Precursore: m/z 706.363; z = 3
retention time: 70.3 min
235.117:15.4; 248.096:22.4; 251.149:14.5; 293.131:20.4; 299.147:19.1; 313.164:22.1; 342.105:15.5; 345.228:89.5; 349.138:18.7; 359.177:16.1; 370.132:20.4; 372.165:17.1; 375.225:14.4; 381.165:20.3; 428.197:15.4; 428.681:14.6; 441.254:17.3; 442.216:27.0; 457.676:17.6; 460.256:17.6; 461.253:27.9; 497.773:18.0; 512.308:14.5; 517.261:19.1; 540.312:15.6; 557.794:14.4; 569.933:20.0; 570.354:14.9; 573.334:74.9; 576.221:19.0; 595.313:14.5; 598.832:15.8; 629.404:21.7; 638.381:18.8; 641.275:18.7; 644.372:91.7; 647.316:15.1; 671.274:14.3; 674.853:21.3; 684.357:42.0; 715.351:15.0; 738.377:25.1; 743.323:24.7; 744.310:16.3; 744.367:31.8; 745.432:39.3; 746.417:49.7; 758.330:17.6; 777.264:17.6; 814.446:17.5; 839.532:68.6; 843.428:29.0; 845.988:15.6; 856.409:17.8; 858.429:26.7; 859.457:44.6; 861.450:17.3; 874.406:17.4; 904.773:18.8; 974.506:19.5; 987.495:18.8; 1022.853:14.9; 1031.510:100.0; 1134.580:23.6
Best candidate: VAGMWESLLVGDNTALN(deam)GIR
How sure: 99%
Modified residues: deamidation on N17
Elemental formula: C92H149N25O30S
Monoisotopic mass: 2116.0623 Da
Backbone bonds with an ion: 11 of 19
Order not fixed by the main ion series: V1-M4, W5-L8, G18-R20
Fragment matches:
1031.510 y10
644.372 y6
345.228 y3
573.334 y5
859.457 y8
745.432 y7
743.323 b7-H2O
974.506 y9
987.495 b9
856.409 b8-H2O
460.256 y4
874.406 b8
359.177 b4

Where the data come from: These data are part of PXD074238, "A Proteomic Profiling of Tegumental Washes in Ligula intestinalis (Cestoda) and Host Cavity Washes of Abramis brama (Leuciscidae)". Sample details: extract: PBS wash with protease inhibitors. Cleaved with trypsin. Acquired on timsTOF Pro.